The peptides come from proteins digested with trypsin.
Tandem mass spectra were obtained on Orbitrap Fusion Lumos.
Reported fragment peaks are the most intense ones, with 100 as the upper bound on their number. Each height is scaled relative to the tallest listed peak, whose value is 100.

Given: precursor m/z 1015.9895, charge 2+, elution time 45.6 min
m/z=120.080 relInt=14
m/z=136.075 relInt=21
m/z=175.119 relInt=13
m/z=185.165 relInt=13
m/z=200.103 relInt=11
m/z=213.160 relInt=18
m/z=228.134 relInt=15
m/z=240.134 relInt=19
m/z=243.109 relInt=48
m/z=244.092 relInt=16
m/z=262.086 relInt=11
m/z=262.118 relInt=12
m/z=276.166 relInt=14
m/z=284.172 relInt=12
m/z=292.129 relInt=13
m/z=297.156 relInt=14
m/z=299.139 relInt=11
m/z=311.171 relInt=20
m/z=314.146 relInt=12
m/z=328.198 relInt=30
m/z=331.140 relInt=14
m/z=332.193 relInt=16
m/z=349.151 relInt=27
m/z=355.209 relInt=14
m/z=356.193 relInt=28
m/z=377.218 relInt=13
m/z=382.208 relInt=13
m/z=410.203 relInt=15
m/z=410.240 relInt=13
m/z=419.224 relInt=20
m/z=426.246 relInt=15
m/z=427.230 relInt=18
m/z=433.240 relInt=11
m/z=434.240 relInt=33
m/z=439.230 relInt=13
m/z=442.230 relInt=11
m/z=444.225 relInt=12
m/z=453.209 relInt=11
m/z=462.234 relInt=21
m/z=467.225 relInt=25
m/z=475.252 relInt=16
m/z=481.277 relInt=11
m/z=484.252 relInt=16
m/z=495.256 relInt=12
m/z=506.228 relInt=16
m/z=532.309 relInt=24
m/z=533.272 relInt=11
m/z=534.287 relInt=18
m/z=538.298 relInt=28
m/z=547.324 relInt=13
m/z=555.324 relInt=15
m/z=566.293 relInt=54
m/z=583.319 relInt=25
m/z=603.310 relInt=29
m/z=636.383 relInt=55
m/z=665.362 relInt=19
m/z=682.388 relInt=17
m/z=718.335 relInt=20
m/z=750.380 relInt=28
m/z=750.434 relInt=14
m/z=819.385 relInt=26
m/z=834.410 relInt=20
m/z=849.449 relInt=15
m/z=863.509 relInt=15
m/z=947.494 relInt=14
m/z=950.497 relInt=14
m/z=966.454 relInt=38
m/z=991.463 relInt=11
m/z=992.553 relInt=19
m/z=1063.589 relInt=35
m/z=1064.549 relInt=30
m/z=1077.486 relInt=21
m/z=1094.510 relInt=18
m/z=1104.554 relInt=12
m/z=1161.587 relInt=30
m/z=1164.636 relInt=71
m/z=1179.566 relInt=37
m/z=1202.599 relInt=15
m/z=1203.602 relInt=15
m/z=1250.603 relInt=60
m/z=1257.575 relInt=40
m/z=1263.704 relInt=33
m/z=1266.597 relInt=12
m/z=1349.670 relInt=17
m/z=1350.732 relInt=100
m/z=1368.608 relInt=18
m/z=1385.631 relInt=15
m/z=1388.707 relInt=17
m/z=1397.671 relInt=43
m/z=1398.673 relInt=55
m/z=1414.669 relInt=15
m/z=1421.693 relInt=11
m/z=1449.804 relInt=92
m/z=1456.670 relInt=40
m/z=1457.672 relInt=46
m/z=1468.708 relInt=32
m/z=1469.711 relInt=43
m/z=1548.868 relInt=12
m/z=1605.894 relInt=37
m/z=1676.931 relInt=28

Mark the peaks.
332.193 = y3 +NAK | 475.252 = y4 +E(+14.02) | 603.310 = y5 +Q | 718.335 = y6 +D | 819.385 = y7 +T | 966.454 = y8 +F | 1094.510 = y9 +Q | 1257.575 = y10 +Y | 1385.631 = y11 +Q | 1456.670 = y12 +A | 462.234 = b5 | 1077.486 = y9-NH3 | 1368.608 = y11-NH3 | 240.134 = b3-H2O | 444.225 = b5-H2O | 434.240 = a5 | 120.080 = imm(F) | 136.075 = imm(Y) | 1457.672 = y12 M+1

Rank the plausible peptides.
- LSGFGIAQYQFTDQE(+14.02)NAK (0.90)

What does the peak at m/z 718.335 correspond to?
The signal at m/z 718.335 is annotated y6: the last 6 residues (DQENAK), charge 1+.